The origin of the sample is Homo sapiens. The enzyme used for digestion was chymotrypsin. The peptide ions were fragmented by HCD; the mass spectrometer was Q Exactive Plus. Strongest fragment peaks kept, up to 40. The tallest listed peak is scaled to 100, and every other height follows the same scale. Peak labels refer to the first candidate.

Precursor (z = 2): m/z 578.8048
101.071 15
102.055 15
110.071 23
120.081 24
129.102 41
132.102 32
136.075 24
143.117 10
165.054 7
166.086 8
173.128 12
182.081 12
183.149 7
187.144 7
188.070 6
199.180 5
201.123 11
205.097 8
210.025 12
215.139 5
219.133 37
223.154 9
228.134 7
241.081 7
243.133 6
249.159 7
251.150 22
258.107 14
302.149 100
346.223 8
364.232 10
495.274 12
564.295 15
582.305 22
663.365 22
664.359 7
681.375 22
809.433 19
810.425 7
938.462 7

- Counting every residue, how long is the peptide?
  Residues: 10.

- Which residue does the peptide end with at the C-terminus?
  Leucine or isoleucine (L/I).

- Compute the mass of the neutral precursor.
  Neutral mass: 1155.595 Da; formula: (m/z − 1.00728) × 2.

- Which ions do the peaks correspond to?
  132.102	y1 +L
219.133	y2 +S
251.150	b2 +HL
364.232	b3 +L
495.274	b4 +M
582.305	b5 +S
681.375	b6 +V
809.433	b7 +Q
201.123	y2-H2O
346.223	b3-H2O
564.295	b5-H2O
663.365	b6-H2O
223.154	a2
228.134	internal-VQ
258.107	internal-QE
101.071	immonium Q
102.055	immonium E
110.071	immonium H

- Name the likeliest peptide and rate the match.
  HLLMSVQESL
Est. probability: 0.99
Could also be: none found

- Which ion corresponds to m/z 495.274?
  m/z 495.274 is due to b4, that is, the first 4 residues (HLLM), charge 1+.